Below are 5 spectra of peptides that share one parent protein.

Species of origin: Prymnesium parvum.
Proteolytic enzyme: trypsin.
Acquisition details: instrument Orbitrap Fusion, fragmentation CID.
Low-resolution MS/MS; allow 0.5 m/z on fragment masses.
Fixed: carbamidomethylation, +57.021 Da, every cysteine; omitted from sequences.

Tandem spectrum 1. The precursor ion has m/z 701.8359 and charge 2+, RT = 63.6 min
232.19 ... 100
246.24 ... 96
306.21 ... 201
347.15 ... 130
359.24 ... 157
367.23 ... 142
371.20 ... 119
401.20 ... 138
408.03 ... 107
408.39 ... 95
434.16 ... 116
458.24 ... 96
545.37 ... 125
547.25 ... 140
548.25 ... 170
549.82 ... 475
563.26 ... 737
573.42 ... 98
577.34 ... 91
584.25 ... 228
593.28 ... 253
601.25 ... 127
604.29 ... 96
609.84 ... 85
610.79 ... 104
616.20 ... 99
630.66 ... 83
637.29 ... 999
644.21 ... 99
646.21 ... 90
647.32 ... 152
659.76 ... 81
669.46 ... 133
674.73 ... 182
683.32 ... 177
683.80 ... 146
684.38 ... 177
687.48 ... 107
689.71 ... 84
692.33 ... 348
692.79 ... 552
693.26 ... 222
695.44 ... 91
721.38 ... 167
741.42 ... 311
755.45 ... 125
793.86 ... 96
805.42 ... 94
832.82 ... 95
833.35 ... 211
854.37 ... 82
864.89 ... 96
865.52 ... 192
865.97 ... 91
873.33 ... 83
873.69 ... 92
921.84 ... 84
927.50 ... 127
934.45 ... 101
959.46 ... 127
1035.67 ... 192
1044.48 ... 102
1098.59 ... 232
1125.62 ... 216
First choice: GCSPQADAASVLAR - near certain
Matched peaks: 246.24 [y2], 359.24 [y3], 458.24 [y4], 545.37 [y5], 616.20 [y6], 687.48 [y7], 873.33 [y9], 1098.59 [y11], 549.82 [y11^2+], 593.28 [y12^2+], 601.25 [b6], 1044.48 [b11], 584.25 [b6-17], 692.79 [precursor-18^2+]

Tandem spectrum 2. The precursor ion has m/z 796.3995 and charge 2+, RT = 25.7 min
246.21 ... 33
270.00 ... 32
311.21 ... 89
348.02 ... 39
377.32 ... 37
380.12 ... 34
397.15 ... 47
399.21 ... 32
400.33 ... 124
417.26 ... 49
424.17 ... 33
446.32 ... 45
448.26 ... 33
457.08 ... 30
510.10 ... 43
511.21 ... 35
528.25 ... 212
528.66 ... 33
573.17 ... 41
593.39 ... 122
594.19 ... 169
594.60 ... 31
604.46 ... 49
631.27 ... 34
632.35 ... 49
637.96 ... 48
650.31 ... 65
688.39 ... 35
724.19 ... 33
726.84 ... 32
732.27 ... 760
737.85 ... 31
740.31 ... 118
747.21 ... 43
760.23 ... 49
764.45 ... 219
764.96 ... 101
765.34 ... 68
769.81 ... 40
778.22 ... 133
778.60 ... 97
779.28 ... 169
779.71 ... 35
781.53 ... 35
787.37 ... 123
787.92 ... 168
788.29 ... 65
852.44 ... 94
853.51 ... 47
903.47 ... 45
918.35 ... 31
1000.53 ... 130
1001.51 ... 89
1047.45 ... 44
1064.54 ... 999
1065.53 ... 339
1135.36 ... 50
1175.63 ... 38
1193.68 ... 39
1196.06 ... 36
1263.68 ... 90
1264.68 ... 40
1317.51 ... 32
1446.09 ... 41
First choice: LSQAQPDTM(ox)ESLKK - near certain
Matched peaks: 604.46 [y5], 852.44 [y7], 1064.54 [y9], 1263.68 [y11], 632.35 [y11^2+], 400.33 [b4], 528.25 [b5], 740.31 [b7], 1317.51 [b12], 1047.45 [y9-17], 1175.63 [y10-17], 311.21 [b3-18], 787.37 [precursor-18^2+], 853.51 [y7 iso1], 1065.53 [y9 iso1], 1264.68 [y11 iso1]

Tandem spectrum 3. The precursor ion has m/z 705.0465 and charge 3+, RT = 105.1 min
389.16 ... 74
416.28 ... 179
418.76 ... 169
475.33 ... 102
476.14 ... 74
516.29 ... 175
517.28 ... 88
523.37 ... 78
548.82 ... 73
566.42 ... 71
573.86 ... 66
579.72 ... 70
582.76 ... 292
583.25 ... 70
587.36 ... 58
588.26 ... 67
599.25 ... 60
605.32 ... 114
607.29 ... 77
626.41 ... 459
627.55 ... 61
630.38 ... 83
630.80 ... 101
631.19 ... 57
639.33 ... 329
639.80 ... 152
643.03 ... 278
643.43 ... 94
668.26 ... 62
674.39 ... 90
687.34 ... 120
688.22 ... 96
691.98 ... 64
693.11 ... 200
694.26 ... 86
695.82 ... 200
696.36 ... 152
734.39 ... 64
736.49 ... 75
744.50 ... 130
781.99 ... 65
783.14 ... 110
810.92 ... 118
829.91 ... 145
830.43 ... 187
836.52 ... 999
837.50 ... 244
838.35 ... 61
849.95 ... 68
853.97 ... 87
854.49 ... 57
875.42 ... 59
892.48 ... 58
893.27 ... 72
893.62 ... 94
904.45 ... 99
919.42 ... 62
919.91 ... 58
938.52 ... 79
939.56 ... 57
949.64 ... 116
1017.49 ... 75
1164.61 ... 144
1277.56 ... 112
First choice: FSTASGPQQLM(ox)LPLPLPATK - near certain
Matched peaks: 416.28 [y4], 626.41 [y6], 836.52 [y8], 418.76 [y8^2+], 949.64 [y9], 475.33 [y9^2+], 548.82 [y10^2+], 605.32 [y11^2+], 781.99 [y14^2+], 810.92 [y15^2+], 853.97 [y16^2+], 904.45 [b9], 1017.49 [b10], 1164.61 [b11], 582.76 [b11^2+], 1277.56 [b12], 639.33 [b12^2+], 744.50 [b14^2+], 389.16 [b4-18], 573.86 [b11-18^2+], 630.38 [b12-18^2+ or b7-18], 627.55 [y6 iso1], 837.50 [y8 iso1]

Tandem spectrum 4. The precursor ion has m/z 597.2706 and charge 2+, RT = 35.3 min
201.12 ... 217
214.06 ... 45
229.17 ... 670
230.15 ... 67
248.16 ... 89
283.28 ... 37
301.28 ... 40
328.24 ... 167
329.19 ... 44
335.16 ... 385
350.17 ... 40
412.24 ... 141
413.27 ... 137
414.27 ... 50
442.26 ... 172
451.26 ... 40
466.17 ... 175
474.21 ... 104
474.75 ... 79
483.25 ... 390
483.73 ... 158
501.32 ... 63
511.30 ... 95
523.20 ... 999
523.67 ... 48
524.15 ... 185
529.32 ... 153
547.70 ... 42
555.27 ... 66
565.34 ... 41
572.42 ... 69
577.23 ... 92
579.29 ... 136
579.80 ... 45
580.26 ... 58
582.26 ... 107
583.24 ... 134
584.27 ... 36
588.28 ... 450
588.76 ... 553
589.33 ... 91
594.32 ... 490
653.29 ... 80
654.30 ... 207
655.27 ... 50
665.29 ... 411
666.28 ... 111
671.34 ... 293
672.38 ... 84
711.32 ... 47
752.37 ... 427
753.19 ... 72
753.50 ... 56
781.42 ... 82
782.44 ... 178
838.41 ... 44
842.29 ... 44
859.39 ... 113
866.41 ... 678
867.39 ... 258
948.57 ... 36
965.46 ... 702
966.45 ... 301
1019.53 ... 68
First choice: VEVNSAAGMCR - near certain
Matched peaks: 335.16 [y2], 466.17 [y3], 523.20 [y4], 594.32 [y5], 665.29 [y6], 752.37 [y7], 866.41 [y8], 965.46 [y9], 483.25 [y9^2+], 547.70 [y10^2+], 229.17 [b2], 328.24 [b3], 442.26 [b4], 529.32 [b5], 671.34 [b7], 859.39 [b9], 1019.53 [b10], 577.23 [y5-17], 474.21 [y9-18^2+], 511.30 [b5-18], 582.26 [b6-18], 583.24 [b6-17], 653.29 [b7-18], 654.30 [b7-17], 711.32 [b8-17], 201.12 [a2], 501.32 [a5], 572.42 [a6], 588.76 [precursor-18^2+], 584.27 [b6-17 iso1], 655.27 [b7-17 iso1], 666.28 [y6 iso1], 672.38 [b7 iso1], 753.19 [y7 iso1], 867.39 [y8 iso1], 966.45 [y9 iso1]

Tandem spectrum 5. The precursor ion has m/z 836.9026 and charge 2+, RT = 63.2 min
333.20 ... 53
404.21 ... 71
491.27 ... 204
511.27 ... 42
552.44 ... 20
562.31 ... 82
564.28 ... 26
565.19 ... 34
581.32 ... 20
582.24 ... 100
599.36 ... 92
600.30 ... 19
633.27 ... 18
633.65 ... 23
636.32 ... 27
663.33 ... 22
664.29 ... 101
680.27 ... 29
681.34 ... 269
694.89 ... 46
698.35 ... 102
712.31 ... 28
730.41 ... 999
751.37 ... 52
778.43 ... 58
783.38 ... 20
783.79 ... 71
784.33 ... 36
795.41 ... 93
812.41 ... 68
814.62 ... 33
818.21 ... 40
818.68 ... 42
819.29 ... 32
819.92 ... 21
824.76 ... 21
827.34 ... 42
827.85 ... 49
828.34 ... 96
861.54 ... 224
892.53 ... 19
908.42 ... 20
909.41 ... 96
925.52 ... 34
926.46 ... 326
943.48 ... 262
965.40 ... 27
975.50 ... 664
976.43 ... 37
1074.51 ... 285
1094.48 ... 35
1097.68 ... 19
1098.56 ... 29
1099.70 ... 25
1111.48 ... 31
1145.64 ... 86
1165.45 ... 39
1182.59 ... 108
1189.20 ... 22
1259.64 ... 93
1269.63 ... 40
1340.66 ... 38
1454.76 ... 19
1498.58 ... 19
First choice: GNLENAVNMPAASAGTR - near certain
Matched peaks: 333.20 [y3], 404.21 [y4], 491.27 [y5], 562.31 [y6], 633.27 [y7], 730.41 [y8], 861.54 [y9], 975.50 [y10], 1074.51 [y11], 1145.64 [y12], 1259.64 [y13], 694.89 [y14^2+], 751.37 [y15^2+], 599.36 [b6], 698.35 [b7], 812.41 [b8], 943.48 [b9], 1111.48 [b11], 1182.59 [b12], 1269.63 [b13], 1340.66 [b14], 712.31 [y8-18], 511.27 [b5-17], 581.32 [b6-18], 582.24 [b6-17], 680.27 [b7-18], 681.34 [b7-17], 795.41 [b8-17], 925.52 [b9-18], 926.46 [b9-17], 1094.48 [b11-17], 600.30 [b6 iso1], 976.43 [y10 iso1]

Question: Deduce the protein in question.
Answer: AP-2 complex subunit alpha (AB1Y20_018415, A0AB34JRK4).

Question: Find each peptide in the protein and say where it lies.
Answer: LSQAQPDTMESLKK (346-359), GNLENAVNMPAASAGTR (607-623), FSTASGPQQLMLPLPLPATK (846-865), GCSPQADAASVLAR (938-951), VEVNSAAGMCR (952-962).

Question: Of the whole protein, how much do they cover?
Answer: 76 of 987 residues; coverage 8%.